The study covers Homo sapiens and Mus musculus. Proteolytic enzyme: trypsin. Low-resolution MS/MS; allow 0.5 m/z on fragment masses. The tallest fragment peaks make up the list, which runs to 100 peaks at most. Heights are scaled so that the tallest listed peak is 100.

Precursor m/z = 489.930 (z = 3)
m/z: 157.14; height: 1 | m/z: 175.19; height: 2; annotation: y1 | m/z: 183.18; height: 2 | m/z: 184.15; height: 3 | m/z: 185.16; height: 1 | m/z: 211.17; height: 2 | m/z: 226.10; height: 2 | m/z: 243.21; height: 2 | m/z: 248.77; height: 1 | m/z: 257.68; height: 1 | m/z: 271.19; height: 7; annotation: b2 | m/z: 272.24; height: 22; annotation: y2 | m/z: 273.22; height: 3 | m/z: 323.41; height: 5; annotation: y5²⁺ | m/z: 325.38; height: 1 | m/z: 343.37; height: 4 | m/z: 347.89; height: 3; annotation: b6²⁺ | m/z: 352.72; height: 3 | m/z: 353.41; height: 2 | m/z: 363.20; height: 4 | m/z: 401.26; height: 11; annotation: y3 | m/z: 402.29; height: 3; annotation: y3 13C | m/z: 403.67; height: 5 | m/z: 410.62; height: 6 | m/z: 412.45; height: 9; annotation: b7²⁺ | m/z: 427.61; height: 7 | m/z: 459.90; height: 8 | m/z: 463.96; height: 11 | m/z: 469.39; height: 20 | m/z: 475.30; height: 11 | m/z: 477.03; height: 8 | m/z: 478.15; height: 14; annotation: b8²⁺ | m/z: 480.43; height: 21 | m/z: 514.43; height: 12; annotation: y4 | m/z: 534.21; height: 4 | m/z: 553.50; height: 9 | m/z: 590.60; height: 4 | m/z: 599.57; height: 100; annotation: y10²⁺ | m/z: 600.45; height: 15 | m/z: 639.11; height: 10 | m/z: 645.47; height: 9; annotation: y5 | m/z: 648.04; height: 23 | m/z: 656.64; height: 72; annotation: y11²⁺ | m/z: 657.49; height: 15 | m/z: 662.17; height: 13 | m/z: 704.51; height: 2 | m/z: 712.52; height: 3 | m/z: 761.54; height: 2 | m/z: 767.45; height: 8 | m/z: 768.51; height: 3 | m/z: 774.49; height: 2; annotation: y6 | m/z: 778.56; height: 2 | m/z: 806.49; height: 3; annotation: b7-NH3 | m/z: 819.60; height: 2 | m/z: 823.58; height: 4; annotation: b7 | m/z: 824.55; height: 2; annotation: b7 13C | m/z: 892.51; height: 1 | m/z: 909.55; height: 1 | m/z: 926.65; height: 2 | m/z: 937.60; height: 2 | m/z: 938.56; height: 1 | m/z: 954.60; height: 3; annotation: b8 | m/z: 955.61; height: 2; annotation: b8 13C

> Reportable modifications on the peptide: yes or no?
Yes, as follows: carbamidomethylation on the N-terminus.

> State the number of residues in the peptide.
12 amino acid residues.

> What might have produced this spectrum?
[+57.0215]-VNGRPLEMIEPR (good)

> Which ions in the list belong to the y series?
y1, y2, y3, y4, y5, y6, y10 and y11.

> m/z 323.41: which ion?
Peak m/z 323.41 -> y5²⁺: the last 5 residues (MIEPR), charge 2+.

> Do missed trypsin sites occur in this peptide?
None were missed.

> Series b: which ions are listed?
b2, b6, b7 and b8.